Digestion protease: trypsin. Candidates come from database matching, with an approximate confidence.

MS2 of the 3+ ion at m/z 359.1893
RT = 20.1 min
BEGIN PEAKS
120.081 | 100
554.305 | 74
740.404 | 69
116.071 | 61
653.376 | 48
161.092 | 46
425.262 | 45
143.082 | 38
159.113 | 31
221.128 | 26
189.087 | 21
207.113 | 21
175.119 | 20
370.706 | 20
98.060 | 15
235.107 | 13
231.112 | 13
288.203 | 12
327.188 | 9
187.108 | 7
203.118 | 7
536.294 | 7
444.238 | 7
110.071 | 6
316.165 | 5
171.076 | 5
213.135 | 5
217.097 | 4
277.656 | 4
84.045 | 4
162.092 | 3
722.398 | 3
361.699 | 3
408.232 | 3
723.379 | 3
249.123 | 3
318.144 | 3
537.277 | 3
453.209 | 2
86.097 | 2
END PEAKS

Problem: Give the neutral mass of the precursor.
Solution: The m/z less the proton mass (1.00728), all multiplied by 3, is 1074.546 Da.

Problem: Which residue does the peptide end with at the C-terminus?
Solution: Arginine (R)

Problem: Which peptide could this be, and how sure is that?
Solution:
#1 STFSVEHIR (prob. 0.99)

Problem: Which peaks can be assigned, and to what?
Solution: 120.081 is imm(F) | 554.305 is y4 | 740.404 is y6 | 653.376 is y5 | 161.092 is a2 | 425.262 is y3 | 159.113 is SV-CO internal | 221.128 is TF-CO internal | 189.087 is b2 | 207.113 is FS-CO internal | 175.119 is y1 | 370.706 is y6++ | 235.107 is FS internal | 231.112 is TF-H2O internal | 288.203 is y2 | 327.188 is y5++ | 187.108 is SV internal | 536.294 is y4-H2O | 444.238 is y7++ | 110.071 is imm(H) | 171.076 is b2-H2O | 213.135 is y3++ | 217.097 is FS-H2O internal | 277.656 is y4++ | 84.045 is imm(E-H2O) | 722.398 is y6-H2O | 361.699 is y6-H2O++ | 408.232 is y3-NH3 | 723.379 is y6-NH3 | 249.123 is TF internal | 318.144 is b3-H2O | 537.277 is y4-NH3 | 453.209 is SVEH internal | 86.097 is imm(L/I)

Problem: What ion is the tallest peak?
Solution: The ion imm(F) gives the peak at m/z 120.081; it corresponds to the immonium ion of phenylalanine.

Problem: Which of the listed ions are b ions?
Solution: b2.

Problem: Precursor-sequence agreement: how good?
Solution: Since the calculated m/z is 359.1892, the error works out to +0.2 ppm.